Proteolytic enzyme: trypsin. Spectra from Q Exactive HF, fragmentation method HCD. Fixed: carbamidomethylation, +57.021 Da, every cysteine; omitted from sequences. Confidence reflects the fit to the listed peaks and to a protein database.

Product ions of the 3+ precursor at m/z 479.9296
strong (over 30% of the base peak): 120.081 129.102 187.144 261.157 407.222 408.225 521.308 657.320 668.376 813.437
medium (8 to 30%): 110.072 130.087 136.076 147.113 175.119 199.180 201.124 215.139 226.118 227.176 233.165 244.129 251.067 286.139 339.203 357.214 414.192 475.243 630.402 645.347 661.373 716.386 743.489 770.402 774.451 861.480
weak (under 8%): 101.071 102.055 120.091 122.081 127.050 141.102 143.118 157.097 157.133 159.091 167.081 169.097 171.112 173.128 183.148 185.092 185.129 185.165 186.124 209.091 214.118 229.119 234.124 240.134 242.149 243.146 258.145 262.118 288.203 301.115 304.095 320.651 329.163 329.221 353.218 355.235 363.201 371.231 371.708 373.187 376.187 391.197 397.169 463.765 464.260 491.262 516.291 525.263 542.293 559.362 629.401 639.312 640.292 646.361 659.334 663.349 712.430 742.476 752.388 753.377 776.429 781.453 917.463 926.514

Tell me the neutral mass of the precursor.
Using (m/z − 1.00728) × 3, the mass is 1436.767 Da.

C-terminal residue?
K = lysine.

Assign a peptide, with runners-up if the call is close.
{"DKLGQDLFLFNK": 0.99}

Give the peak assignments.
ion	m/z
F immonium	120.081
y2	261.157
b6	657.320
y1-H2O	129.102
y3	408.225
y5	668.376
y4	521.308
b2-H2O	226.118
b2	244.129
y1	147.113
b7	770.402
internal DL-CO	201.124
y1-NH3	130.087
b3	357.214
b3-H2O	339.203
b5	542.293
internal FN	262.118
b6²⁺	329.163
Q immonium	101.071
b6-H2O	639.312
b6-NH3	640.292
internal LG-CO	143.118
internal GQD	301.115
b7-NH3	753.377
y3-NH3	391.197
internal DL	229.119
internal LG	171.112
y2-H2O	243.146
b6-NH3²⁺	320.651
b5-NH3	525.263
b7-H2O	752.388
internal DLF	376.187
y6	781.453
internal FN-CO	234.124
a3	329.221